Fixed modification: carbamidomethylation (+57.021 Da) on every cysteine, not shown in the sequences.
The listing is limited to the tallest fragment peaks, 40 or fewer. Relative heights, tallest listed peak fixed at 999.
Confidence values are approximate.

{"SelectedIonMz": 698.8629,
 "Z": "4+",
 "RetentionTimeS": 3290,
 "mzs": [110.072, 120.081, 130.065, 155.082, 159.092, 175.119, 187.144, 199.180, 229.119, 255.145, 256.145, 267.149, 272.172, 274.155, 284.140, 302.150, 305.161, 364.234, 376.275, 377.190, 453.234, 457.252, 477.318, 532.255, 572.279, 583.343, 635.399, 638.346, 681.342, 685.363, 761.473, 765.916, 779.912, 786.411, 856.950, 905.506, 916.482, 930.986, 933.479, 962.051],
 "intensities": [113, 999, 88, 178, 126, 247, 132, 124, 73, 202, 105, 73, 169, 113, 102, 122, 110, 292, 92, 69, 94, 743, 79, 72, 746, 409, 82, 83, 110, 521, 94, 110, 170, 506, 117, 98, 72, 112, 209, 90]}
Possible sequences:
1. ILHIKHW[Dioxidation]LDSPWPGFFTLDGQPR | moderate
2. ILHIKHWLDSPW[Dioxidation]PGFFTLDGQPR | very low
Peak labels (first sequence): 110.072 -> imm. H | 120.081 -> imm. F | 155.082 -> int(PG) | 159.092 -> imm. W | 175.119 -> y1 | 199.180 -> a2 | 229.119 -> int(LD) | 255.145 -> y2-17 | 256.145 -> int(PW-28) | 272.172 -> y2 | 284.140 -> int(PW) | 302.150 -> int(PGF) | 364.234 -> b3 | 457.252 -> y4 | 477.318 -> b4 | 572.279 -> y5 | 638.346 -> b10(2+) | 685.363 -> y6 | 779.912 -> b12(2+) | 786.411 -> y7 | 856.950 -> b14(2+) | 933.479 -> y8

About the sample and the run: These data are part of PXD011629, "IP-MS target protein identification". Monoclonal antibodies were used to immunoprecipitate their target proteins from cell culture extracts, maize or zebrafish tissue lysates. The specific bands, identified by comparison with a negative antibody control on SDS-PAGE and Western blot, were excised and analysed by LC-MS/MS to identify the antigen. Sample conditions: material: SDS-PAGE gel band of immunoprecipitate; treatment: immunoprecipitation with monoclonal antibody; extract: antibody pull-down, in-gel digest. The proteins were cleaved with trypsin. The fragments were produced by HCD.